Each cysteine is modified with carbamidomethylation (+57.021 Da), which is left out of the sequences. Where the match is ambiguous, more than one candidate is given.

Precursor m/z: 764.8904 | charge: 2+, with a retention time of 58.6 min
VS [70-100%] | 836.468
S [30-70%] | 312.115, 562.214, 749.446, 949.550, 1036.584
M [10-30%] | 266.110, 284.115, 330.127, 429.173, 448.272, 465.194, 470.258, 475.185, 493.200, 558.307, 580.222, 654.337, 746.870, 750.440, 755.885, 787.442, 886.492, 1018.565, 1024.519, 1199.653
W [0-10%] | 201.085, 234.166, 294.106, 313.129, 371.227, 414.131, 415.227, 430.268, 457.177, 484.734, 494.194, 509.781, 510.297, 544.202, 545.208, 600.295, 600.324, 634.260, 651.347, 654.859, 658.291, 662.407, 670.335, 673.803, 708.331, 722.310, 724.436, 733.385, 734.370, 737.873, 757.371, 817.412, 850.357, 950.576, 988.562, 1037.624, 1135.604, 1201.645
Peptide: (+26)-DSTYSLSSTLTLSK
Certainty: 90%
Alternative assignments: n/a
PTMs: an acetaldehyde adduct on the N-terminus; Monoisotopic mass: 1527.7668 Da; Explained intensity: 57%; Measured neutral mass: 1527.766 Da
Ions assigned: y4 448.272 | y6 662.407 | y7 749.446 | y8 836.468 | y9 949.550 | y10 1036.584 | y11 1199.653 | y11^2 600.324 | b3 330.127 | b4 493.200 | b5 580.222 | y4-18 430.268 | y10-18 1018.565 | b3-18 312.115 | b4-18 475.185 | b5-18 562.214 | a2 201.085 | a4 465.194 | precursor-18^2 755.885

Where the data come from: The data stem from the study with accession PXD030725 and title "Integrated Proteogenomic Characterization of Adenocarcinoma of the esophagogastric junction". Sample species: Homo sapiens. The sample: material: esophagogastric junction tissue. enzyme=trypsin. Instrument = autoflex.